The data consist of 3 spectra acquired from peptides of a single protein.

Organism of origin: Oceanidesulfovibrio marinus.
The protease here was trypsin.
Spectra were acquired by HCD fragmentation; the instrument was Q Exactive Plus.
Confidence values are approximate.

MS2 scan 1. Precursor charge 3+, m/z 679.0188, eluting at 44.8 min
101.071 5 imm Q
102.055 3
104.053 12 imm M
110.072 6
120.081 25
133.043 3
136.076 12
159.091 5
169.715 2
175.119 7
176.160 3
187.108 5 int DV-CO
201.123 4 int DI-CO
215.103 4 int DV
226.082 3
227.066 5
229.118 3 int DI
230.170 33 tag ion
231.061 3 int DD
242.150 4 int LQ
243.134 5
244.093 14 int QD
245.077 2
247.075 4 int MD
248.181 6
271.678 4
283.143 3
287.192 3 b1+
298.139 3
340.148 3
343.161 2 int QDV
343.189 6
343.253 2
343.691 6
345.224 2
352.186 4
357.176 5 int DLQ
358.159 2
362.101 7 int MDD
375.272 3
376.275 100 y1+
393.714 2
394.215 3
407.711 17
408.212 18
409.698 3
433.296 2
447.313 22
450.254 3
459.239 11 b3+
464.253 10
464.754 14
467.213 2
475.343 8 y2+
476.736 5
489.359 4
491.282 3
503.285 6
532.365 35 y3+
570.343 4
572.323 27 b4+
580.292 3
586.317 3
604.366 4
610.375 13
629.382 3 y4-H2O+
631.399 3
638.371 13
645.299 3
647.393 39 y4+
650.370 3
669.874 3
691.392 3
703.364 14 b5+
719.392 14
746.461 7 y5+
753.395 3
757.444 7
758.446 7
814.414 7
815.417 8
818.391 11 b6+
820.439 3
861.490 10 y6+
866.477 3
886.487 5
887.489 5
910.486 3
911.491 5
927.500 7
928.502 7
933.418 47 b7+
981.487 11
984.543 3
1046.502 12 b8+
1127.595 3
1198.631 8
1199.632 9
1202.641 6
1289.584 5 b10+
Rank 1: [+229.1629]-GGDIMDDLQDVN[+0.9840]GVK[+229.1629]
ID confidence: secure

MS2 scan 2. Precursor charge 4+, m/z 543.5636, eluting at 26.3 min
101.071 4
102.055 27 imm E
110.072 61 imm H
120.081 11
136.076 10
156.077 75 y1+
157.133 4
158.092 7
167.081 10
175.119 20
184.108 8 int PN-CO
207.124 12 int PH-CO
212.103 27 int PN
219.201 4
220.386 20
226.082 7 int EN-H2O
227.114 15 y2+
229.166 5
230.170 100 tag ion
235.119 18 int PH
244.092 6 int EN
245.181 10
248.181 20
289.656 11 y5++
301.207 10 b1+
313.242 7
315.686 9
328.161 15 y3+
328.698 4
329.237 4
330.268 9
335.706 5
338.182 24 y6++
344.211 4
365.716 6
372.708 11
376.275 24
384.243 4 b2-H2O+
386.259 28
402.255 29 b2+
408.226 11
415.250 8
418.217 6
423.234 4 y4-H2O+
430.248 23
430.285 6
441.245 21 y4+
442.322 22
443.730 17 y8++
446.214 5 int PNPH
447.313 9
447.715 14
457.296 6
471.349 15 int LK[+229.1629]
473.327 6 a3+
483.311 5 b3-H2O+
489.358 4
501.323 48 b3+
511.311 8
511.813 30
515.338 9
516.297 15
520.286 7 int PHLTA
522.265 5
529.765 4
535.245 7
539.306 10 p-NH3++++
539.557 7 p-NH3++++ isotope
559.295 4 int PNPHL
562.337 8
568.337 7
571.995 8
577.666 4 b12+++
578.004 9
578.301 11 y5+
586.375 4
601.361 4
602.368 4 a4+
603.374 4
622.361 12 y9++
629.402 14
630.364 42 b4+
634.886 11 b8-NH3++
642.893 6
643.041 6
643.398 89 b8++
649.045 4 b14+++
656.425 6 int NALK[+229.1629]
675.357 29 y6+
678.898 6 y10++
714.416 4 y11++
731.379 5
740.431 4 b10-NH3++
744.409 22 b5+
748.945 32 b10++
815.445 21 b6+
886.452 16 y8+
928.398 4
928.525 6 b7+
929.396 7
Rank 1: [+229.1629]-ATVENALK[+229.1629]PNPHLTAH
ID confidence: secure

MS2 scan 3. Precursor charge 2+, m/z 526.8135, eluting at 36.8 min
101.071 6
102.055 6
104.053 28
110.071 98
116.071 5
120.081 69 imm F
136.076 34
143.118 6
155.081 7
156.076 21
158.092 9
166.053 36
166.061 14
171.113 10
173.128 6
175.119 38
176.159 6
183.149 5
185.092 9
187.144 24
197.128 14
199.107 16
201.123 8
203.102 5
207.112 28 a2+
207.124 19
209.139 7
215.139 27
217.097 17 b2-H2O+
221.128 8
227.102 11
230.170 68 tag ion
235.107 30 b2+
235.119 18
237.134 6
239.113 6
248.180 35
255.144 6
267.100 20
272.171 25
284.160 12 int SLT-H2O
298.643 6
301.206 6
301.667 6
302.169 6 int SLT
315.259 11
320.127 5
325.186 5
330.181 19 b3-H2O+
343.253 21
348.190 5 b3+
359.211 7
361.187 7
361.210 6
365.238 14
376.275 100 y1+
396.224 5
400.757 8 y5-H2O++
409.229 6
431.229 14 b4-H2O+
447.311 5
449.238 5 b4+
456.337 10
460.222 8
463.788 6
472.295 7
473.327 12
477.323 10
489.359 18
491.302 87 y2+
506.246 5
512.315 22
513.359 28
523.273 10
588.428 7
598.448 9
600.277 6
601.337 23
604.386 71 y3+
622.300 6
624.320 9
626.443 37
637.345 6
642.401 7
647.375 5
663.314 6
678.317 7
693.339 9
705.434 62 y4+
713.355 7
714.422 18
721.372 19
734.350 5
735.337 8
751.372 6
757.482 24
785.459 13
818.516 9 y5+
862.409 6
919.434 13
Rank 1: FSLTLDK[+229.1629]
ID confidence: probable

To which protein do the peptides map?
Alanine--tRNA ligase (alaS, A0ABX6NMT4).

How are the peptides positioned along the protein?
FSLTLDK (364-370), ATVENALKPNPHLTAH (527-542), GGDIMDDLQDVNGVK (770-784).

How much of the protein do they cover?
The peptides cover 38 of the 885 residues, i.e. 4%.